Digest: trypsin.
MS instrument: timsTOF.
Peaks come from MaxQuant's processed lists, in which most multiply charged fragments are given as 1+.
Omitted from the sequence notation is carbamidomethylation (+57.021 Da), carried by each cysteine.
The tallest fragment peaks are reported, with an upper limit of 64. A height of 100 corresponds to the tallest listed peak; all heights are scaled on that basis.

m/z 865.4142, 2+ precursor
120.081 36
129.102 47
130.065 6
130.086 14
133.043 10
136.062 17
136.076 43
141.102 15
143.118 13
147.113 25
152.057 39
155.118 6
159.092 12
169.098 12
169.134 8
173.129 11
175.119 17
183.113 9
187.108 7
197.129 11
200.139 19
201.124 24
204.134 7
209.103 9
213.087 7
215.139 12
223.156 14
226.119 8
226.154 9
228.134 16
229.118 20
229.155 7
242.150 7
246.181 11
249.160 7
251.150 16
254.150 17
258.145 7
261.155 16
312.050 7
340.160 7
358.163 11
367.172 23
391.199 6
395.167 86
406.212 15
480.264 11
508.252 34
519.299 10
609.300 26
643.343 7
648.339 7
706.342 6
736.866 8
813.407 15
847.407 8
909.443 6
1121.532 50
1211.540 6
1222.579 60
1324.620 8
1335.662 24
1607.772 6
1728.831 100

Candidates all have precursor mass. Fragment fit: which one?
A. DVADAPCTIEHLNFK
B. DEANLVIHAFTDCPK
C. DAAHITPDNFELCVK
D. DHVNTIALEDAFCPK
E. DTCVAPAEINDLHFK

C

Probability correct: 0.99
Peak annotations: 147.113 (y1), 246.181 (y2), 406.212 (y3), 519.299 (y4), 648.339 (y5), 909.443 (y7), 1121.532 (y9), 1222.579 (y10), 1335.662 (y11), 736.866 (y12 2+), 395.167 (b4), 508.252 (b5), 609.300 (b6), 1211.540 (b11), 1324.620 (b12), 129.102 (y1-H2O), 130.086 (y1-NH3), 229.155 (y2-NH3), 367.172 (a4), 120.081 (F immonium), 133.043 (C(cam) immonium)